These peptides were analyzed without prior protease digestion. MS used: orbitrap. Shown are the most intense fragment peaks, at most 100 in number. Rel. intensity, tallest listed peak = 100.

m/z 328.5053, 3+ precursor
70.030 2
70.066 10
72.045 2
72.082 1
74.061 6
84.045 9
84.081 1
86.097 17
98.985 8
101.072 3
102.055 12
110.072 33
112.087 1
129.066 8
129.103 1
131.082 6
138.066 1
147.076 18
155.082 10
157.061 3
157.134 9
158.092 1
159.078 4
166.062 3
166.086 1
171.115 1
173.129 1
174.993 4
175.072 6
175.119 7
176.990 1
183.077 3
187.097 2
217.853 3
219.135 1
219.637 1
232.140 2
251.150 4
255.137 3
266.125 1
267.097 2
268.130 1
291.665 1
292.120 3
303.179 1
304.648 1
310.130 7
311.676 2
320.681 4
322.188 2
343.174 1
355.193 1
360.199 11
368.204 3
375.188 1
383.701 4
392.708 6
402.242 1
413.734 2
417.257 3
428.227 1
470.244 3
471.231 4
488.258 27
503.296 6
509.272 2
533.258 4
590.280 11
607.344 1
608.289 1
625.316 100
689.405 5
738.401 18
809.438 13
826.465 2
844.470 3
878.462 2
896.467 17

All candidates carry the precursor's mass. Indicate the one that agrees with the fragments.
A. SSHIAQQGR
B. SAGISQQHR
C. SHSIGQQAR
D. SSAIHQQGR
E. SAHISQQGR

D - SSAIHQQGR. Count the b and y ions that match: 7 for A, 3 for B, 2 for C, 9 for D and 6 for E.

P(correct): 99%
Fragment ions: y1 at 175.119; y2 at 232.140; y3 at 360.199; y4 at 488.258; y5 at 625.316; y6 at 738.401; y7 at 809.438; y8 at 896.467; b2 at 175.072; y1-NH3 at 158.092; y3-NH3 at 343.174; y4-H2O at 470.244; y4-NH3 at 471.231; y5-NH3 at 608.289; y5-NH3^2+ at 304.648; y8-H2O at 878.462; b2-H2O at 157.061; a2 at 147.076; internal SA-CO at 131.082; internal SA at 159.078; internal IH at 251.150; internal HQ at 266.125; internal AIH at 322.188; immonium Q-NH3 at 84.045; immonium L/I at 86.097; immonium Q at 101.072; immonium H at 110.072; immonium R-NH3 at 112.087